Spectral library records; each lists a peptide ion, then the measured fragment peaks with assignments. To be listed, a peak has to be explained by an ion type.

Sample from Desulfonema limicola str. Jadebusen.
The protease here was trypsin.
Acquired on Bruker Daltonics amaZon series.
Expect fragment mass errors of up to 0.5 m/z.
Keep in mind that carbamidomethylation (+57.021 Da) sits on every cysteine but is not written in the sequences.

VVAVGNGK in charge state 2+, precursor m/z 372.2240
- (171.05, 44) = a2
- (199.05, 59) = b2
- (270.06, 13) = b3
- (341.27, 2) = a4
- (364.20, 4) = prec-NH3++
- (474.35, 11) = y5
- (545.45, 100) = y6
Confidence in the match: confident, 99%

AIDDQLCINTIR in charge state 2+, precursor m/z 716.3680
- (175.19, 25) = y1
- (503.38, 69) = y4
- (543.27, 35) = b5
- (616.37, 62) = y5
- (624.29, 34) = y10++
- (639.21, 25) = b6-NH3
- (656.60, 58) = b6
- (776.53, 100) = y6
- (788.57, 18) = a7
- (816.64, 36) = b7
- (889.65, 46) = y7
- (929.40, 40) = b8
- (1132.61, 30) = y9
- (1257.75, 25) = b11
Confidence in the match: confident, 99%

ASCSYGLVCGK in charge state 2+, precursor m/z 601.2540
- (204.06, 7) = y2
- (301.15, 8) = b3-H2O
- (318.93, 10) = b3
- (364.17, 65) = y3
- (463.28, 34) = y4
- (522.34, 48) = y9++
- (551.31, 14) = b5-H2O
- (565.68, 12) = y10++
- (569.25, 35) = b5
- (576.54, 8) = y5
- (592.25, 100) = prec-H2O++
- (633.51, 60) = y6
- (721.40, 21) = b7-H2O
- (739.38, 25) = b7
- (796.61, 20) = y7
- (820.44, 13) = b8-H2O
- (838.41, 28) = b8
- (883.38, 9) = y8
Confidence in the match: confident, 99%